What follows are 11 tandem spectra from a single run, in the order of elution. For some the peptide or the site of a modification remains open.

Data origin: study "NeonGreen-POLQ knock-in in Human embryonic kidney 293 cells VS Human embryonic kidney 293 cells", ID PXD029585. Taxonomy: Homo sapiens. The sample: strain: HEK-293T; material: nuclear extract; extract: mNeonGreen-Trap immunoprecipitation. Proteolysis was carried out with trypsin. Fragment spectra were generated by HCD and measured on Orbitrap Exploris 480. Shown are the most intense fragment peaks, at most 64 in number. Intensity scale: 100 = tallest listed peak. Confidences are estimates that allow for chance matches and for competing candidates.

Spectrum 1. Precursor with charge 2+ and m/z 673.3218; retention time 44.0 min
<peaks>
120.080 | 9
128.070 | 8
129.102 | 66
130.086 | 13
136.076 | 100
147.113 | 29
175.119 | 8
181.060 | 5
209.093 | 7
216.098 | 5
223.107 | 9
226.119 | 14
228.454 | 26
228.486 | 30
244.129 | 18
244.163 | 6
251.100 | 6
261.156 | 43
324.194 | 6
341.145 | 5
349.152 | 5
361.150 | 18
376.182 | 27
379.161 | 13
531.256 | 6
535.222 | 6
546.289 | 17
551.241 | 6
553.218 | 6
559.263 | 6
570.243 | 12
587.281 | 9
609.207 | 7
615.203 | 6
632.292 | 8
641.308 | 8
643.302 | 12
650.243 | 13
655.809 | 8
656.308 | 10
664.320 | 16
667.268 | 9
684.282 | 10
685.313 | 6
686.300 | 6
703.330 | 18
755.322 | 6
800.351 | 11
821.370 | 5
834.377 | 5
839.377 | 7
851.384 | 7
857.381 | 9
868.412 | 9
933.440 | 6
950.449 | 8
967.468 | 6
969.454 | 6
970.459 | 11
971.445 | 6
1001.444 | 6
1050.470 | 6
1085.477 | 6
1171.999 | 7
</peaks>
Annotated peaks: no assignments
Proposed sequence: no reliable match

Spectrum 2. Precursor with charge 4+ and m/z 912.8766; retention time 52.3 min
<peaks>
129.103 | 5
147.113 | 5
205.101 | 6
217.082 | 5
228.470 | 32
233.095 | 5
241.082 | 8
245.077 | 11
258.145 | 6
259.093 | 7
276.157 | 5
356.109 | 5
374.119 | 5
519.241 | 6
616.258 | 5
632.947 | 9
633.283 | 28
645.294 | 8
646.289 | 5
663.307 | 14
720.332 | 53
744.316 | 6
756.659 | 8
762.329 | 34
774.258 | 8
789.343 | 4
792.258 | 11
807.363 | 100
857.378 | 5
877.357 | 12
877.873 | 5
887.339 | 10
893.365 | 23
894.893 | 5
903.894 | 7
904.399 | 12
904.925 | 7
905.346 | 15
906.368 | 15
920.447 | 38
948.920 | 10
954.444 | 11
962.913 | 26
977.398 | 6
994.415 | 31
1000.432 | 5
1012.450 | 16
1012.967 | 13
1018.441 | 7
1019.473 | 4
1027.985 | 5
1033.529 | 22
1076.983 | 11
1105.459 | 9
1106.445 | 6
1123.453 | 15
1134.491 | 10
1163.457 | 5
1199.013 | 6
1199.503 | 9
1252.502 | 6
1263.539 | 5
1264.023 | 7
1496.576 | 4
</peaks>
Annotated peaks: 147.11 = y1+, 276.16 = y2+, 519.24 = y4+, 633.28 = y5+, 762.33 = y6+, 893.37 = y7+, 994.42 = y8+, 1123.45 = y9+, 1252.50 = y10+, 1496.58 = y12+, 1163.46 = b10+, 646.29 = b11++, 877.87 = b15++, 906.37 = b16++, 962.91 = b17++, 1012.45 = b18++, 1076.98 = b19++, 1134.49 = b20++, 756.66 = b20+++, 1199.01 = b21++, 1263.54 = b22++, 129.10 = y1-H2O+, 258.15 = y2-H2O+, 616.26 = y5-NH3+, 744.32 = y6-H2O+, 977.40 = y8-NH3+, 1105.46 = y9-H2O+, 1106.45 = y9-NH3+, 857.38 = b16-H3PO4++, 1027.99 = b19-H3PO4++, 356.11 = int. EDE-H2O, 374.12 = int. EDE
Proposed sequence: SGSS[Phospho]PKWTHDKYQGDGIVEDEEETMENNEEK
Confidence: likely, 70%
Other candidates: SGS[Phospho]SPKWTHDKYQGDGIVEDEEETMENNEEK [unlikely, 15%]
Source protein: Bcl-2-associated transcription factor 1 (BCLAF1, Q9NYF8)

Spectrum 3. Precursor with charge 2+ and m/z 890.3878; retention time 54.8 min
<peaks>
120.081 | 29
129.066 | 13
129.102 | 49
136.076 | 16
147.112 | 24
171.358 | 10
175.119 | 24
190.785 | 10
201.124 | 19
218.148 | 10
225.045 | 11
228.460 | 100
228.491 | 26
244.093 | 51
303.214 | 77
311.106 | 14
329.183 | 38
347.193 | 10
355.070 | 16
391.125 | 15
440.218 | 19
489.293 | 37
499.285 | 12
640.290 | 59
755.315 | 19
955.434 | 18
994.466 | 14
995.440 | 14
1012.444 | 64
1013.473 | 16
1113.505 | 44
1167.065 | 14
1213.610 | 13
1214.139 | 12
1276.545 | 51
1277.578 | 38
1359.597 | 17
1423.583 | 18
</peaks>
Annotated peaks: 147.11 = y1+, 303.21 = y2+, 489.29 = y3+, 640.29 = y4+, 755.32 = y5+, 955.43 = y7+, 1012.44 = y8+, 1113.51 = y9+, 1276.55 = y10+, 1423.58 = y11+, 129.07 = b2+, 244.09 = b3+, 129.10 = y1-H2O+, 995.44 = y8-NH3+, 1359.60 = y11-CH4SO+, 440.22 = b5-CH4SO+, 201.12 = int. TV, 311.11 = int. M[Oxidation]Y, 136.08 = Y immonium
Proposed sequence: GADIM[Oxidation]YTGTVDC[Trioxidation]WRK
Confidence: probable, 90%
Precursor error: +0.4 ppm
Share of listed intensity explained: 60%

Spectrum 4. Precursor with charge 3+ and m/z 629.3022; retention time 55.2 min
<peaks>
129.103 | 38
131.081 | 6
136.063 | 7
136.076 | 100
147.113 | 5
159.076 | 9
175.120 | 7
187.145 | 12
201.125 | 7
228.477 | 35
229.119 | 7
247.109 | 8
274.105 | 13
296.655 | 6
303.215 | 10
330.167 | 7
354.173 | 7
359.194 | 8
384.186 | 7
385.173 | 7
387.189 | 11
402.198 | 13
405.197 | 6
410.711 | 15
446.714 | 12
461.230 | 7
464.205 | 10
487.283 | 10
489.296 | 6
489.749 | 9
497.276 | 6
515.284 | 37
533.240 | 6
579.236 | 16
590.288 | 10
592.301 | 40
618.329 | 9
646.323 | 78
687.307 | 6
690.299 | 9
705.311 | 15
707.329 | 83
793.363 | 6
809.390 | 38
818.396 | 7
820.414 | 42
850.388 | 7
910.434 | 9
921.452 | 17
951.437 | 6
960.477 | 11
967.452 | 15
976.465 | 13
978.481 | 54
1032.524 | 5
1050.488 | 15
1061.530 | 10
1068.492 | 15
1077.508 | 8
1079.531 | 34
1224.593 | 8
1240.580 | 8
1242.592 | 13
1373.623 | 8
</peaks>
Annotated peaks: 147.11 = y1+, 303.22 = y2+, 489.30 = y3+, 592.30 = y4+, 296.66 = y4++, 707.33 = y5+, 354.17 = y5++, 820.41 = y6+, 410.71 = y6++, 921.45 = y7+, 461.23 = y7++, 978.48 = y8+, 489.75 = y8++, 1061.53 = y9+, 1224.59 = y10+, 402.20 = b4+, 515.28 = b5+, 590.29 = b11++, 129.10 = y1-H2O+, 690.30 = y5-NH3+, 960.48 = y8-H2O+, 384.19 = b4-H2O+, 385.17 = b4-NH3+, 497.28 = b5-H2O+, 131.08 = int. GT-CO, 159.08 = int. GT, 201.13 = int. DI-CO, 229.12 = int. DI, 247.11 = int. YT[Dehydrated], 274.11 = int. GTD, 330.17 = int. TDI, 387.19 = int. GTDI, 136.08 = Y immonium
Proposed sequence: KGTDIM[Oxidation]YT[Dehydrated]GTLDCWRK
Confidence: possible, 40%
Other candidates: KGTD[Dehydrated]IM[Oxidation]YTGTLDCWRK [unlikely, 15%]; KGT[Dehydrated]DIM[Oxidation]YTGTLDCWRK [unlikely, 10%]

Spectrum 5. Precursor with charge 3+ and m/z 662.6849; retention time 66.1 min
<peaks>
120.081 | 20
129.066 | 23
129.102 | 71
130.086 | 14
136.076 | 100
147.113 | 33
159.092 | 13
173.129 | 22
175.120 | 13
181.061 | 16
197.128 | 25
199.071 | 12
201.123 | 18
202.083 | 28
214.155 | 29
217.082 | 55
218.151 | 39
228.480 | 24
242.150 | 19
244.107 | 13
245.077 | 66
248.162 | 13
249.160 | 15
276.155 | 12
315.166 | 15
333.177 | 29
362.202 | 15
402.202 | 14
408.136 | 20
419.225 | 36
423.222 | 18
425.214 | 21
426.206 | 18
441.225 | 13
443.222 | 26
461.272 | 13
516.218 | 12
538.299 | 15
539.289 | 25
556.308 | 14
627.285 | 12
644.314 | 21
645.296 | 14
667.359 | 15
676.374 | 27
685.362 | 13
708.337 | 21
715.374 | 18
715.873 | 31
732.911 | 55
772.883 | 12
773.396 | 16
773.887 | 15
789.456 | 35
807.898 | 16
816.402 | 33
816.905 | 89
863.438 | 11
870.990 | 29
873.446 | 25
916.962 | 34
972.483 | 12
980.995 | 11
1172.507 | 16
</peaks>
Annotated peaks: 147.11 = y1+, 276.16 = y2+, 423.22 = y3+, 685.36 = y5+, 676.37 = y11++, 732.91 = y12++, 789.46 = y13++, 870.99 = y14++, 245.08 = b2+, 408.14 = b3+, 129.10 = y1-H2O+, 130.09 = y1-NH3+, 667.36 = y11-H2O++, 773.40 = b13-NH3++, 217.08 = a2+, 538.30 = int. KYVF, 120.08 = F immonium, 136.08 = Y immonium
Proposed sequence: DEYLLGRPIDKYVFEK selected as M+1
Confidence: confident, 99%
Share of listed intensity explained: 39%
Source protein: Pre-mRNA-splicing factor CWC25 homolog (CWC25, Q9NXE8)

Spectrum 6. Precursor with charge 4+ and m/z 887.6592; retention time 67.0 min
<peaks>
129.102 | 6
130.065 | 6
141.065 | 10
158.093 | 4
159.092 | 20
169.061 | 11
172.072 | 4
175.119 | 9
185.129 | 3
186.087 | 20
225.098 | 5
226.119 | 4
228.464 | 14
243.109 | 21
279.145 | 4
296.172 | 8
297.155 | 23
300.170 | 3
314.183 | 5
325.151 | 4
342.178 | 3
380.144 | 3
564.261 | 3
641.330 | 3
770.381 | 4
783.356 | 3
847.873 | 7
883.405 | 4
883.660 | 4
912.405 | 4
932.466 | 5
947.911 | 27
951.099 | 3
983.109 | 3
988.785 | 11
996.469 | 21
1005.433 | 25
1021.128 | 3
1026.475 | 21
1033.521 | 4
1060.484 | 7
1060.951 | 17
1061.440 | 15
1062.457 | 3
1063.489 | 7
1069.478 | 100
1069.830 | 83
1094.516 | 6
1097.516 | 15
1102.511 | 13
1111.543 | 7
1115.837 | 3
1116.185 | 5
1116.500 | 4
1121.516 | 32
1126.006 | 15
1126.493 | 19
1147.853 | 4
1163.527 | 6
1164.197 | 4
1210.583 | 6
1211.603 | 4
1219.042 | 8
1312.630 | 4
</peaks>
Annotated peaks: 175.12 = y1+, 1063.49 = y10+, 783.36 = y15++, 847.87 = y16++, 912.41 = y17++, 947.91 = y18++, 1005.43 = y19++, 1069.48 = y20++, 1126.01 = y21++, 1219.04 = y22++, 988.79 = y26+++, 1026.48 = y27+++, 1102.51 = y29+++, 1121.52 = y30+++, 186.09 = b2+, 243.11 = b3+, 342.18 = b4+, 1111.54 = b10+, 1060.95 = y20-NH3++, 169.06 = b2-NH3+, 225.10 = b3-H2O+, 325.15 = b4-NH3+, 1094.52 = b10-NH3+, 158.09 = a2+, 314.18 = a4+, 883.41 = prec-NH3++++, 172.07 = int. NG, 300.17 = int. WI, 159.09 = W immonium, 883.66 = prec-NH3++++ iso1
Proposed sequence: ANGVEINREQWIQDAEECDRAGSVAT[Dehydrated]CQAVM[Oxidation]R
Confidence: unlikely, 15%
Other candidates: ANGVEINREQWIQDAEECDRAGS[Dehydrated]VATCQAVM[Oxidation]R [unlikely, 10%]; ANGVEINREQWIQDAEECD[Dehydrated]RAGSVATCQAVM[Oxidation]R [unlikely, 10%]

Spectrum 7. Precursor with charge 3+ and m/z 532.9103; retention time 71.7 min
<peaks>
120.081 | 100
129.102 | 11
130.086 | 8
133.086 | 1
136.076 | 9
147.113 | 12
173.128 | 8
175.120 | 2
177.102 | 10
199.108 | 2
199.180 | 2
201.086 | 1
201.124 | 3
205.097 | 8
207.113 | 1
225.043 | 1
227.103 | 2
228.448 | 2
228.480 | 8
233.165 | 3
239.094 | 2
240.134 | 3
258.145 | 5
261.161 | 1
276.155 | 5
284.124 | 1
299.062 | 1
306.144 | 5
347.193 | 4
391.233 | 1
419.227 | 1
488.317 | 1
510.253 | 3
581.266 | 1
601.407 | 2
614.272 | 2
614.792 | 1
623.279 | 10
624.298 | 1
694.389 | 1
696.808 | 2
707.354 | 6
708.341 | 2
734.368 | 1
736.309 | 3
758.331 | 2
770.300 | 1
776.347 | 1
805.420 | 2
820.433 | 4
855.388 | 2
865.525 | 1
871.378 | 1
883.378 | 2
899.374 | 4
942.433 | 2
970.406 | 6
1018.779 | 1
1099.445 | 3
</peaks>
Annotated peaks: 147.11 = y1+, 276.16 = y2+, 347.19 = y3+, 510.25 = y4+, 776.35 = y6+, 623.28 = y11++, 696.81 = y12++, 205.10 = b2+, 129.10 = y1-H2O+, 130.09 = y1-NH3+, 258.15 = y2-H2O+, 758.33 = y6-H2O+, 614.27 = y11-H2O++, 177.10 = a2+, 199.11 = int. PE-CO, 201.09 = int. AE, 227.10 = int. PE, 284.12 = int. PEG, 120.08 = F immonium, 136.08 = Y immonium
Proposed sequence: FGFPEGSVELYAEK plus an aluminium ion in place of three protons (+23.958 Da), site not determined
Confidence: probable, 90%
Source protein: Small ribosomal subunit protein uS3 (RPS3, P23396)

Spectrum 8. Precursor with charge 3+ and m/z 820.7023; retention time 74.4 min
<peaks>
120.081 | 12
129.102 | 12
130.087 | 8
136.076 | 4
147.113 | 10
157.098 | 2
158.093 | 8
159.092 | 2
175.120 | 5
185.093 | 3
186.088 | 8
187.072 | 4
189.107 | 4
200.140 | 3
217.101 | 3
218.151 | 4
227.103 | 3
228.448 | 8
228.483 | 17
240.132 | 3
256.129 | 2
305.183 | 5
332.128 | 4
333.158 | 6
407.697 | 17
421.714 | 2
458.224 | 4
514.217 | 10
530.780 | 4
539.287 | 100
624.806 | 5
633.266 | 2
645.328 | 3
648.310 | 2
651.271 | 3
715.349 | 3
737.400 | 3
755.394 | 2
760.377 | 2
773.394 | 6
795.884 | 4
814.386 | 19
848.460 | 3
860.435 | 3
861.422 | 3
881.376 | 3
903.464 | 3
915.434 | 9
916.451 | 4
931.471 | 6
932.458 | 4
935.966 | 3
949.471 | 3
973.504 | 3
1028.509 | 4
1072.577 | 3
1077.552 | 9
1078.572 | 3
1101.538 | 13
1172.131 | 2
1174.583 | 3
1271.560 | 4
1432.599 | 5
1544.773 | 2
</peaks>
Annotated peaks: 175.12 = y1+, 814.39 = y6+, 407.70 = y6++, 915.43 = y7+, 458.22 = y7++, 1028.51 = y8+, 217.10 = b2+, 332.13 = b3+, 1432.60 = b14+, 158.09 = y1-NH3+, 189.11 = a2+, 120.08 = F immonium, 136.08 = Y immonium
Proposed sequence: LCDFGSASHVADNDITPY[Phospho]LVSR
Confidence: likely, 70%
Other candidates: LCDFGSASHVADNDITPYLVS[Phospho]R [unlikely, 15%]
Source protein: Serine/threonine-protein kinase PRP4 homolog (PRP4K, Q13523)

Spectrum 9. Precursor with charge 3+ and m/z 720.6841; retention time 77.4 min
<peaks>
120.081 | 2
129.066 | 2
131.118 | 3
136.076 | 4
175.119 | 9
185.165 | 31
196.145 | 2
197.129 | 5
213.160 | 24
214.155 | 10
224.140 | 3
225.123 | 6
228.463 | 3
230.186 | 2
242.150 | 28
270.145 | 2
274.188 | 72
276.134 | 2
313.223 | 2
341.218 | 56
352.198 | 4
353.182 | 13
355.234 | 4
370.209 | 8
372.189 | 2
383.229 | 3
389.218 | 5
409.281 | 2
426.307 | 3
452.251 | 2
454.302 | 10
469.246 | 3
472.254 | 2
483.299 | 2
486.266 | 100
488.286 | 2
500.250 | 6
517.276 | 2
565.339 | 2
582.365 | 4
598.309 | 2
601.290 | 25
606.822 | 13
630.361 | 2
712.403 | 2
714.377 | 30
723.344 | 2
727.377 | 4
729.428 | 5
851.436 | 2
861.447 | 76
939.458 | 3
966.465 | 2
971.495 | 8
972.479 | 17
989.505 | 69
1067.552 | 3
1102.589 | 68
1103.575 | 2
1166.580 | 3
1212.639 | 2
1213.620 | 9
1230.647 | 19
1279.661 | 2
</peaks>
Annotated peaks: 175.12 = y1+, 723.34 = y6+, 851.44 = y7+, 966.47 = y8+, 1166.58 = y10+, 1279.66 = y11+, 120.08 = F immonium, 136.08 = Y immonium
Proposed sequence: YPAGFMDVISIDKTGENFR
Confidence: likely, 70%

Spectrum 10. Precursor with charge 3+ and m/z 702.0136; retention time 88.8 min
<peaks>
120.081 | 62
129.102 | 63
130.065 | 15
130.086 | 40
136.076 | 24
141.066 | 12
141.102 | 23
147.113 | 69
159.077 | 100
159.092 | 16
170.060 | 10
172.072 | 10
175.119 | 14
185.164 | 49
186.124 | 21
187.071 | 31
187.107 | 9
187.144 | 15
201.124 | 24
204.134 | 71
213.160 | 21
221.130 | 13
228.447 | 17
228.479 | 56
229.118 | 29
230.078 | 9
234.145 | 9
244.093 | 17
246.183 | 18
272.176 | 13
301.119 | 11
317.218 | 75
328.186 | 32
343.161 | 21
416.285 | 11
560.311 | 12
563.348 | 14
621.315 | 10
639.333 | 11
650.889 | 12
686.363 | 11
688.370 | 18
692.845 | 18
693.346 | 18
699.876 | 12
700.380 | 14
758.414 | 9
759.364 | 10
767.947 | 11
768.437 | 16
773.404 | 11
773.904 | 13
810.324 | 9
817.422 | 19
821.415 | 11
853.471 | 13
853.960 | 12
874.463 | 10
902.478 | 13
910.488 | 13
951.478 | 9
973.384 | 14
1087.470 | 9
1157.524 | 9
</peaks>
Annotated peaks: 147.11 = y1+, 204.13 = y2+, 317.22 = y3+, 416.29 = y4+, 563.35 = y5+, 699.88 = y12++, 773.40 = y13++, 187.07 = b2+, 129.10 = y1-H2O+, 130.09 = y1-NH3+, 186.12 = y2-H2O+, 187.11 = y2-NH3+, 650.89 = y12-H3PO4++, 767.95 = y14-H3PO4++, 853.47 = y16-H3PO4++, 910.49 = y17-H3PO4++, 159.08 = a2+, 172.07 = int. NG, 185.16 = int. VI-CO, 213.16 = int. VI, 120.08 = F immonium, 700.38 = y12++ iso1, 773.90 = y13++ iso1
Proposed sequence: DANGNSFATRLS[Phospho]NIFVIGK
Confidence: probable, 85%
Other candidates: DANGNSFAT[Phospho]RLSNIFVIGK [unlikely, 10%]
Precursor error: +1.9 ppm
Share of listed intensity explained: 54%
Source protein: Small ribosomal subunit protein eS4, X isoform (RPS4X, P62701)

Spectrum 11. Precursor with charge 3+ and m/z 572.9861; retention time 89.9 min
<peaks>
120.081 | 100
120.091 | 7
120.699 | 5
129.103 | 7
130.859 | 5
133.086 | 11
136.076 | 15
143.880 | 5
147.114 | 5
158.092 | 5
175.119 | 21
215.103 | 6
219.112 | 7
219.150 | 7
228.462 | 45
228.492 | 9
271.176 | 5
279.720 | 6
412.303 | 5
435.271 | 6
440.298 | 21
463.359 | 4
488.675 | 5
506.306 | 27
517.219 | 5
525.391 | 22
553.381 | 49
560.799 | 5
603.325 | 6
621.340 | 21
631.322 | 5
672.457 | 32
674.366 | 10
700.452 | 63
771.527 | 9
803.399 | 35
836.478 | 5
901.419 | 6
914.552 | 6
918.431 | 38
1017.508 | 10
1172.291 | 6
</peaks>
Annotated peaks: 175.12 = y1+, 435.27 = y3+, 506.31 = y4+, 603.33 = y5+, 674.37 = y6+, 803.40 = y7+, 918.43 = y8+, 1017.51 = y9+, 440.30 = b4+, 553.38 = b5+, 700.45 = b6+, 914.55 = b8+, 158.09 = y1-NH3+, 271.18 = y2-NH3+, 412.30 = a4+, 525.39 = a5+, 672.46 = a6+, 215.10 = int. VD, 219.11 = int. AF, 120.08 = F immonium
Proposed sequence: RGLLLFVDEAD[Dehydrated]AFLR
Confidence: likely, 65%
Other candidates: RGLLLFVDE[Dehydrated]ADAFLR [unlikely, 20%]